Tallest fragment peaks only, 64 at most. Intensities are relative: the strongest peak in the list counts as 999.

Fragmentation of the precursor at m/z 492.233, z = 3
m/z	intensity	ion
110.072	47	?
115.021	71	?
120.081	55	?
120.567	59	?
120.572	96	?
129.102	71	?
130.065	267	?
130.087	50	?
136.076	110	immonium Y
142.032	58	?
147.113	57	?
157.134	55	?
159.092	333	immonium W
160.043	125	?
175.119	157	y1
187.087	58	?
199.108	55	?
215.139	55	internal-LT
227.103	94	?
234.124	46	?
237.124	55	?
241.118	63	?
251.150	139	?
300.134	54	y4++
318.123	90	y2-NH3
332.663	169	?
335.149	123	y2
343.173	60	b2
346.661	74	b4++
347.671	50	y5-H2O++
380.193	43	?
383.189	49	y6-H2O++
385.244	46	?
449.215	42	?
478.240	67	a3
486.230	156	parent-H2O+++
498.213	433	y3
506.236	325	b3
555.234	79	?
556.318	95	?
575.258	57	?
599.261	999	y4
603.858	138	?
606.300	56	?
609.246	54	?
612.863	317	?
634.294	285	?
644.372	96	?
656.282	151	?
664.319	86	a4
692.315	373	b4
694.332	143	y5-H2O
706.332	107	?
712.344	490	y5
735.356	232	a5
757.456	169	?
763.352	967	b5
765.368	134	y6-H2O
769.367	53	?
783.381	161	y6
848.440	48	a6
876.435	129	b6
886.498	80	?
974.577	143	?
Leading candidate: [Carbamidomethyl]-REYWALTYC[Carbamidomethyl]R
Probability correct: 0.45
Alternatives: RE[Carbamidomethyl]YWALTYC[Carbamidomethyl]R, probability 0.25
The fragments leave the site open.
Neutral mass: 1473.677 Da

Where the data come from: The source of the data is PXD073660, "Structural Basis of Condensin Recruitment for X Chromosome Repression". The sample material stems from Caenorhabditis elegans. The study asks how the C. elegans dosage compensation condensin IDC is recruited to the X chromosomes and identifies SDC-3 as an adaptor binding the DPY-27 elbow. Purified recombinant condensin IDC subcomplexes and SDC-3 fragments were cross-linked with BS3 and analysed by cross-linking mass spectrometry to support cryo-EM structural modelling. Experimental condition: treatment: BS3 cross-linking; dose: 0.5 mM BS3; extract: in-gel trypsin digest of cross-linked bands. Protease: trypsin. The instrument in this experiment was Orbitrap Ascend.